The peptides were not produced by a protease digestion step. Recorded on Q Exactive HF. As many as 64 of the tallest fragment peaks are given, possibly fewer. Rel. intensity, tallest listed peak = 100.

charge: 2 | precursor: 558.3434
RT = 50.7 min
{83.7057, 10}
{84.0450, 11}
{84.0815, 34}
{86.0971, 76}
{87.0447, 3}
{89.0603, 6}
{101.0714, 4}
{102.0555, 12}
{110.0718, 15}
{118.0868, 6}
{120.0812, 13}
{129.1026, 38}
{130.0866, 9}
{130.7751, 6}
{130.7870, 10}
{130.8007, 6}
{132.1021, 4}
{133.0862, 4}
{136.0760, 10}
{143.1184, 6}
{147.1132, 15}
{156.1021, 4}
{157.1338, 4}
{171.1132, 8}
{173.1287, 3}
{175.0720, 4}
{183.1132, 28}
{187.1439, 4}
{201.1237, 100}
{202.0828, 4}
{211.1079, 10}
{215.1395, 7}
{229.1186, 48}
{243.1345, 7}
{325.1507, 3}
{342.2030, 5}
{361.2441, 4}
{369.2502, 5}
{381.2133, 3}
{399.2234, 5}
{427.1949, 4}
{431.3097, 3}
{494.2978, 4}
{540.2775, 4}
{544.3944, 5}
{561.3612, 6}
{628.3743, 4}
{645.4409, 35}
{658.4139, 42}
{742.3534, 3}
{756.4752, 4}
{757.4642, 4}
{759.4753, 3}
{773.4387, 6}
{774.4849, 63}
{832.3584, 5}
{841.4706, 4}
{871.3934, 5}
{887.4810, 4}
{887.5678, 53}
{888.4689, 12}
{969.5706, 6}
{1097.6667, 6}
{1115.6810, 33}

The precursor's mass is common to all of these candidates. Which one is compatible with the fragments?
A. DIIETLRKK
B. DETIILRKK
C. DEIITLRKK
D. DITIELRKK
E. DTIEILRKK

Answer: A

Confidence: confident
What each peak is:
84.0450 → immonium E-H2O
84.0815 → immonium K-NH3
86.0971 → immonium L/I
102.0555 → immonium E
129.1026 → y1-H2O+
130.0866 → y1-NH3+
147.1132 → y1+
187.1439 → TL-CO internal
201.1237 → a2+
211.1079 → b2-H2O+
215.1395 → TL internal
229.1186 → b2+
243.1345 → IE internal
342.2030 → b3+
431.3097 → y3+
544.3944 → y4+
645.4409 → y5+
756.4752 → y6-H2O+
757.4642 → y6-NH3+
774.4849 → y6+
887.5678 → y7+
969.5706 → b8+
1115.6810 → precursor+